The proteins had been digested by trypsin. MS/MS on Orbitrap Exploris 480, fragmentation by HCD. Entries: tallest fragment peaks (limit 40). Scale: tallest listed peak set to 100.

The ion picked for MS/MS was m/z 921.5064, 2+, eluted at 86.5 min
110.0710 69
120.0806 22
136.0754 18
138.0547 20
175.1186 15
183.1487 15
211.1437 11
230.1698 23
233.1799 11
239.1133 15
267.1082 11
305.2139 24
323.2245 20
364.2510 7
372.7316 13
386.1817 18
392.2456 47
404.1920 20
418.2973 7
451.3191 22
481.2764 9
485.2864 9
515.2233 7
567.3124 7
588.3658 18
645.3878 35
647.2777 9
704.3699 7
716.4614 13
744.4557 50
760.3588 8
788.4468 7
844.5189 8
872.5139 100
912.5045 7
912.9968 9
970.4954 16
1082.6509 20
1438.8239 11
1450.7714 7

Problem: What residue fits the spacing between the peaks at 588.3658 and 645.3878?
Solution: For a gap of 57.0220, the match is glycine (G), with residue mass 57.0215.

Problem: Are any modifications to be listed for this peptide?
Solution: Yes. Modification(s): a TMTpro tag on the N-terminus.

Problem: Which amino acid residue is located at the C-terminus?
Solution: Phenylalanine, written F.

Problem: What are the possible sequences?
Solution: (tmtpro)-SPVGVQPILNEHTF
Estimated probability: 0.99

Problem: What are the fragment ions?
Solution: y3 at 404.19; y5 at 647.28; y6 at 760.36; y8 at 970.50; y13 at 1450.77; b1 at 392.25; b3 at 588.37; b4 at 645.39; b5 at 744.46; b6 at 872.51; b8 at 1082.65; b11 at 1438.82; b12++ at 788.45; y3-H2O at 386.18; y4-H2O at 515.22; a1 at 364.25; a5 at 716.46; a6 at 844.52; precursor-H2O++ at 912.50; precursor-NH3++ at 913.00; internal-PI-CO at 183.15; internal-PI at 211.14; internal-HT at 239.11; internal-EH at 267.11; internal-PVGVQ at 481.28; internal-PILNE at 567.31; internal-PILNEH at 704.37; immonium H at 110.07; immonium F at 120.08; whole tag at 305.21

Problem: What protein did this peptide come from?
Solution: Haptoglobin (HP, P00738), residues 326 to 339 (not unique: other genes encoding it, 1).

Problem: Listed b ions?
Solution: b1, b3, b4, b5, b6, b8, b11 and b12.

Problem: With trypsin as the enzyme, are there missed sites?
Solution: No missed sites.